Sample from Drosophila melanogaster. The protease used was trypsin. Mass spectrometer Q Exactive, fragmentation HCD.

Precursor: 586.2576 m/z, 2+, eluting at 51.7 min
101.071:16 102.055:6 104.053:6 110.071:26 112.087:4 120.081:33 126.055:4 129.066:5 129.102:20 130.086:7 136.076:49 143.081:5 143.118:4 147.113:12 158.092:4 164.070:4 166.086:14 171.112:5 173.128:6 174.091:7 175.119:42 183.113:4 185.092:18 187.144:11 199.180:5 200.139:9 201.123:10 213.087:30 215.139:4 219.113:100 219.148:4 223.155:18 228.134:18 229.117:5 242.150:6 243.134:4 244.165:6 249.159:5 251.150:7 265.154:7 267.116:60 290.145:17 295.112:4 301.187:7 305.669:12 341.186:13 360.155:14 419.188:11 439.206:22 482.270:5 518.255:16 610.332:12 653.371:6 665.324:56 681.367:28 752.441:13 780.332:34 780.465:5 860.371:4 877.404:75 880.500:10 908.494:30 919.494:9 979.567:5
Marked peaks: y7 877.404, a2 267.116, y5 665.324, Y immonium 136.076, y1 175.119, F immonium 120.081, y7++ 439.206, y2 290.145, y4 518.255, internal PDF 360.155, y3 419.188, E immonium 102.055, M immonium 104.053, b2 295.112, y1-NH3 158.092, y7-NH3 860.371, R-NH3 immonium 112.087
Interpretation: YMPDFVEDR 99%
Modifications: none
Calculated monoisotopic mass: 1170.5016 Da
Intensity explained: 42%
Backbone bonds with an ion: 6 of 8
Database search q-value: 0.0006
Order not fixed by the main ion series: Y1-M2, P3-D4